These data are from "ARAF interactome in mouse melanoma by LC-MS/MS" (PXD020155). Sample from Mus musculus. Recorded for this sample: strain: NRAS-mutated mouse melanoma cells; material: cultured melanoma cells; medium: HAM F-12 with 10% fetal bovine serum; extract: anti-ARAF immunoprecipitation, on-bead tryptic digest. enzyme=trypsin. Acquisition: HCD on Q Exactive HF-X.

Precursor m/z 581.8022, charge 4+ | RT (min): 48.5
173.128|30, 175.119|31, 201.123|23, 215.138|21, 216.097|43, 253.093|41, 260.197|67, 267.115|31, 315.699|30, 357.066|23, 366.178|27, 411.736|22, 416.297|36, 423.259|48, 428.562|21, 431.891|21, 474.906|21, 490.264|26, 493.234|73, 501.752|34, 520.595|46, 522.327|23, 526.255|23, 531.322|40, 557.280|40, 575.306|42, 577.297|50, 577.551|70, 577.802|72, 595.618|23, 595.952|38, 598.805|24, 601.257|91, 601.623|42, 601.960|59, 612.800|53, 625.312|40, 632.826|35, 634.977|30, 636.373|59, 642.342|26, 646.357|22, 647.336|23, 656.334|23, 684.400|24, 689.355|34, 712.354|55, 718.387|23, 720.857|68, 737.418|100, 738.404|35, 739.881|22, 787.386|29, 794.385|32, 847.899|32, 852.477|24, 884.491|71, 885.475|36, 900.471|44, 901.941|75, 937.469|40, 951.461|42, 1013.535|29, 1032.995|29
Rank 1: DREAELRDKPTEFTNVYIK (confidence 0.99)
Formula: C102H162N28O34; Precursor error: -0.5 ppm; Protein match: Polyadenylate-binding protein 5 (Pabpc4l, G5E8X2); Location: 177-195
Assigned peaks: 216.097 int TN; 260.197 y2; 423.259 y3; 490.264 int NVYI; 493.234 b8^2; 522.327 y4; 557.280 b9^2; 577.297 prec-18^4; 577.551 prec-17^4; 577.802 prec-17^4 M+1; 601.257 b5; 601.623 b15^3; 601.960 b15^3 M+1; 636.373 y5; 647.336 b11-18^2; 656.334 b11^2; 712.354 b12-17^2; 720.857 b12^2; 737.418 y6; 794.385 b13^2; 884.491 y7; 901.941 b15^2; 951.461 b16^2; 1013.535 y8; 1032.995 b17^2